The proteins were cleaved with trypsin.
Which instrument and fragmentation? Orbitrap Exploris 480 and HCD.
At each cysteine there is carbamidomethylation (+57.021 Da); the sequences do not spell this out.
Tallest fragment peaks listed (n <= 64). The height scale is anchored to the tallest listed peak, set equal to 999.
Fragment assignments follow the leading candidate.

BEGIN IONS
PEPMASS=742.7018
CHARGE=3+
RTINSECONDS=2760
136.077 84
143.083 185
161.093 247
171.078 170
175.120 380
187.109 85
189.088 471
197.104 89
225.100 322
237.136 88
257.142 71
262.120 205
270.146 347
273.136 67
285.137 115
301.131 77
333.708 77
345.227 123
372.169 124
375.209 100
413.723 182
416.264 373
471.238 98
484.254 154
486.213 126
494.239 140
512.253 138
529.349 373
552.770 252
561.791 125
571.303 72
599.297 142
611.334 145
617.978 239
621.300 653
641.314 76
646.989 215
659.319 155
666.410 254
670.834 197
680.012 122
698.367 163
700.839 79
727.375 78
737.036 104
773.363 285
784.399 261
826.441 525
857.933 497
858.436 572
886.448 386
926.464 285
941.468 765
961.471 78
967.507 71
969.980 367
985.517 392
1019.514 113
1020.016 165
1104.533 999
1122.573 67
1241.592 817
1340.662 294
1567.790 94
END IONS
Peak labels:
y9	1104.533
y10	1241.592
y8	941.468
y10^2	621.300
y14^2 isotope	858.436
y7	826.441
y14^2	857.933
b2	189.088
b9	985.517
b8	886.448
y1	175.120
y4	416.264
y5	529.349
y16^2	969.980
b3-18	270.146
internal-SH	225.100
y11	1340.662
b7	773.363
y15^2	926.464
y13^2	784.399
y6	666.410
y9^2	552.770
a2	161.093
y16^3	646.989
internal-FN	262.120
y11^2	670.834
internal-AA	143.083
y7^2	413.723
b2-18	171.078
y17^2 isotope	1020.016
b6	659.319
b9-18^2	484.254
b5-18	494.239
b5	512.253
internal-SHFN	486.213
b10^2	561.791
internal-SHF	372.169
y3	345.227
y17^3	680.012
internal-HF	285.137
y17^2	1019.514
precursor-17^3	737.036
y8^2	471.238
y13	1567.790
internal-SH-28	197.104
internal-VH	237.136
internal-VS	187.109
imm Y	136.077
b12^2	700.839
y12^2	727.375
y16-17^2	961.471
internal-HY	301.131
y6^2	333.708
b6-18	641.314
internal-HF-28	257.142
b9-18	967.507
b10	1122.573
internal-HY-28	273.136
First choice: STVSHFNIVHYDCHLAAVR
Confidence in the match: 99%
Other candidates: none
Modified residues: only the fixed ones
Formula: C98H148N30O28S
Precursor mass error: +1.6 ppm
Explained intensity: 94%
Observed mass: 2225.084 Da
Peptide ends: one end was not made by the enzyme